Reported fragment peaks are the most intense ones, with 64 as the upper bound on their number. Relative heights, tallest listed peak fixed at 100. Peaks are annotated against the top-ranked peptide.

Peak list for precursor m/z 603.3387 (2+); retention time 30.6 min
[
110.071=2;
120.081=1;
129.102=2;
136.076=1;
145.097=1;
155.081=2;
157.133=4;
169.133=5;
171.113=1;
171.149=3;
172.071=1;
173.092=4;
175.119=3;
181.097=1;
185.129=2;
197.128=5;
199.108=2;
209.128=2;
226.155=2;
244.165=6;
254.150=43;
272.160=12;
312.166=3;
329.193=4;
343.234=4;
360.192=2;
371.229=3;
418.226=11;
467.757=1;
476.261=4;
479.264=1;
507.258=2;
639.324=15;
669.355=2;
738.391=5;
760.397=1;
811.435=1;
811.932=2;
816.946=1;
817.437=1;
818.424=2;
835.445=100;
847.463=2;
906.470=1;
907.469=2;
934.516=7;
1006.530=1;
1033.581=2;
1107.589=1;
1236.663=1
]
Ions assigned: 175.119 (y1); 329.193 (y3); 476.261 (y4); 639.324 (y5); 738.391 (y6); 835.445 (y7); 418.226 (y7^2); 934.516 (y8); 467.757 (y8^2); 1033.581 (y9); 173.092 (b2); 272.160 (b3); 371.229 (b4); 312.166 (y3-NH3); 818.424 (y7-NH3); 155.081 (b2-H2O); 254.150 (b3-H2O); 145.097 (a2); 244.165 (a3); 343.234 (a4); 169.133 (int. VP-CO); 197.128 (int. VP); 360.192 (int. PVY); 507.258 (int. PVYF); 120.081 (immonium F); 136.076 (immonium Y)
ID: ATVVPVYFPGR (99%)
Mass error: +2.0 ppm; Backbone bonds with an ion: 8 of 10; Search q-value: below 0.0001; From protein: Phospholipid/glycerol acyltransferase (Amuc_0593, B2UPF3); Location: 199-209; Taxon: Akkermansia muciniphila; Observed mass: 1204.663 Da; Residues the ladder does not order: A1-T2, P9-G10

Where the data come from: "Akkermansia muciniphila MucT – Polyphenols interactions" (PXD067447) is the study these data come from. Organism of origin: Akkermansia muciniphila ATCC BAA-835. Sample details: strain: MucT (ATCC BAA-835); material: cells; medium: basal medium; treatment: vehicle control; time: 21 h. The sample was digested using trypsin. The fragmentation method was HCD, and the measurements were made on Orbitrap Exploris 480.